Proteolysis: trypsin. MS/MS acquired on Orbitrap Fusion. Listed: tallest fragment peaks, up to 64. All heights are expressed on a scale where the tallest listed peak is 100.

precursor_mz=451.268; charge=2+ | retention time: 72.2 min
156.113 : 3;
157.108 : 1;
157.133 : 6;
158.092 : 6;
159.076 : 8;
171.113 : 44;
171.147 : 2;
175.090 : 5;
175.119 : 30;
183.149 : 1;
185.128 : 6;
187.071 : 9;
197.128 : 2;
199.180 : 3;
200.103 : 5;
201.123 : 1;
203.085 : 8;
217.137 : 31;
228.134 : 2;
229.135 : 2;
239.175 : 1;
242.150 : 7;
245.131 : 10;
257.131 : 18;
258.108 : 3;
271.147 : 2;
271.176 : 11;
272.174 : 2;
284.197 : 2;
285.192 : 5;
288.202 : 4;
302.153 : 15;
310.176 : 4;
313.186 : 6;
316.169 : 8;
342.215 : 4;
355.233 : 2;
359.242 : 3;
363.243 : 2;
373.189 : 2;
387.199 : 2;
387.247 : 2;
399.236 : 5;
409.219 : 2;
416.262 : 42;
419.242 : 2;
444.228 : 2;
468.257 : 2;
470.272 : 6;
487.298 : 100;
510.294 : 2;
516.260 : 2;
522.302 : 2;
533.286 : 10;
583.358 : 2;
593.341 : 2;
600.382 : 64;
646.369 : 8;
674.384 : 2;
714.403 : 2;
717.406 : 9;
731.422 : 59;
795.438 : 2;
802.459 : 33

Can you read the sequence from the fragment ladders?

The precursor m/z of 451.268 at charge 2+ translates to a neutral mass of 900.521 Da.

With water plus a proton (19.018) as the starting point, the y ladder from the C-terminus reads:
y1 175.119: +156.101 = R
y2 288.202: +113.083 = L/I
y3 359.242: +71.040 = A
y4 416.262: +57.020 = G
y5 487.298: +71.036 = A
y6 600.382: +113.084 = L/I
y7 731.422: +131.040 = M
y8 802.459: +71.037 = A
MH+ exceeds the last y ion by 99.07, corresponding to V

b ladder from the N-terminus, baseline proton = 1.007:
b2 171.113: +170.106 = tentatively A + V, or G + L/I, order unknown
b3 302.153: +131.040 = M

The matched sequence, VAMLAGALR, has a theoretical mass of 900.522 Da. Note that the steps do not separate L from I.

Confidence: 0.99
What each peak is:
- y1-H2O, 157.108
- internal LA-CO, 157.133
- y1-NH3, 158.092
- b2, 171.113
- internal AM-CO, 175.090
- y1, 175.119
- internal LA, 185.128
- internal AGA, 200.103
- internal AM, 203.085
- internal ML-CO, 217.137
- internal LAG, 242.150
- internal ML, 245.131
- y2-NH3, 271.176
- y2, 288.202
- b3, 302.153
- internal LAGA, 313.186
- internal AML, 316.169
- y3-NH3, 342.215
- y3, 359.242
- internal MLAG, 373.189
- y4-NH3, 399.236
- y4, 416.262
- y5-NH3, 470.272
- y5, 487.298
- y6-NH3, 583.358
- y6, 600.382
- y7, 731.422
- y8, 802.459